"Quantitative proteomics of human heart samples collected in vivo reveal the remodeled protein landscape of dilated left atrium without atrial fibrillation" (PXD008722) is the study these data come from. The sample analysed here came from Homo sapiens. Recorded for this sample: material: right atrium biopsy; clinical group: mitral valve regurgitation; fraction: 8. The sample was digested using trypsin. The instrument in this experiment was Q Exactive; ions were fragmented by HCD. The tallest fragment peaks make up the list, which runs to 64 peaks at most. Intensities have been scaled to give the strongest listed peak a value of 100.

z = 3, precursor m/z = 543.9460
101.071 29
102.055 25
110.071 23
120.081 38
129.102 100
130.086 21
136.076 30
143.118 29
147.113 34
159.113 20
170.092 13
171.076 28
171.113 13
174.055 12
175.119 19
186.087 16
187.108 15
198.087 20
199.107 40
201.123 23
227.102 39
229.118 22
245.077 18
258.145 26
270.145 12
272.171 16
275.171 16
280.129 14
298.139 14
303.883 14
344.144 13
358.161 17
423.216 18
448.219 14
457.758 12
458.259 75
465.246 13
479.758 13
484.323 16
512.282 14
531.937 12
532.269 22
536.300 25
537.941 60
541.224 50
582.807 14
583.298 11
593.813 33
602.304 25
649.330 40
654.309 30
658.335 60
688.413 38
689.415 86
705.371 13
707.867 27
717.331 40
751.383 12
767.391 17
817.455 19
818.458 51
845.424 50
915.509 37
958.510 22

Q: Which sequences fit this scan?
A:
* QSVEDILKDHW[+3.9949]QK - 90%

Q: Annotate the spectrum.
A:
147.11  y1
275.17  y2
465.25  y3
602.30  y4
717.33  y5
845.42  y6
423.22  y6^2+
958.51  y7
479.76  y7^2+
536.30  y8^2+
593.81  y9^2+
658.34  y10^2+
707.87  y11^2+
751.38  y12^2+
583.30  b10^2+
129.10  y1-H2O
130.09  y1-NH3
258.15  y2-NH3
448.22  y3-NH3
649.33  y10-H2O^2+
198.09  b2-H2O
298.14  b3-NH3
541.22  b5-H2O
654.31  b6-H2O
767.39  b7-H2O
101.07  a1
537.94  prec-H2O^3+
159.11  int SV-CO
187.11  int SV
201.12  int VE-CO
229.12  int VE
245.08  int ED
344.14  int VED
358.16  int EDI
102.06  immonium E
110.07  immonium H

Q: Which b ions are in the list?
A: b10.

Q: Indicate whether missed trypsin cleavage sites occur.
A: Yes, 1: after K8.

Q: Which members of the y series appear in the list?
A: y1, y2, y3, y4, y5, y6, y7, y8, y9, y10, y11 and y12.